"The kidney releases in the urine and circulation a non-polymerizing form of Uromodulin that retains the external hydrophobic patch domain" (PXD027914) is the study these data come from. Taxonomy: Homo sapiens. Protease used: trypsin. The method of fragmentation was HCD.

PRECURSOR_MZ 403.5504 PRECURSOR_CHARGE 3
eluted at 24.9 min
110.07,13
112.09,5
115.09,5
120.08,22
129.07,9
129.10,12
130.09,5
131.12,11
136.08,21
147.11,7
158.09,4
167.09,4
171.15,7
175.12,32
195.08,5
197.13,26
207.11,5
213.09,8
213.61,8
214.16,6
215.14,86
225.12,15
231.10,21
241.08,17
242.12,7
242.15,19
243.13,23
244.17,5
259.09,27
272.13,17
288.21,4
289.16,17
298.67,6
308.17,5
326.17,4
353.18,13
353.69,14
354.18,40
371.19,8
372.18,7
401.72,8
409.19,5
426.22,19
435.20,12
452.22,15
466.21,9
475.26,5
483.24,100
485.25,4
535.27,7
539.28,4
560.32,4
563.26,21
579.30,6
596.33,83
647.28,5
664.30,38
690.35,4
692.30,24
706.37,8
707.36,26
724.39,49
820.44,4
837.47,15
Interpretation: LEEIGLQHNR, 0.99
Elemental formula: C51H85N17O17; Monoisotopic mass: 1207.6309 Da; Explained intensity: 39%; Cleavages seen: 6 of 9; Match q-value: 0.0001; Source protein: Leucine-rich repeat-containing G-protein coupled receptor 6 (LGR6, Q9HBX8); Species: Homo sapiens; Residues the ladder does not order: L1-E2, G5-Q7
Ions assigned:
imm(H)	110.07
imm(R-NH3)	112.09
y1-NH3	158.09
y1	175.12
y3 2+	213.61
a2	215.14
b2-H2O	225.12
b2	243.13
y2-NH3	272.13
y2	289.16
y6-NH3 2+	354.18
b3	372.18
y3-NH3	409.19
y3	426.22
b8-NH3 2+	452.22
b4	485.25
y9-H2O 2+	539.28
y6-NH3	707.36
y6	724.39
y7-NH3	820.44
y7	837.47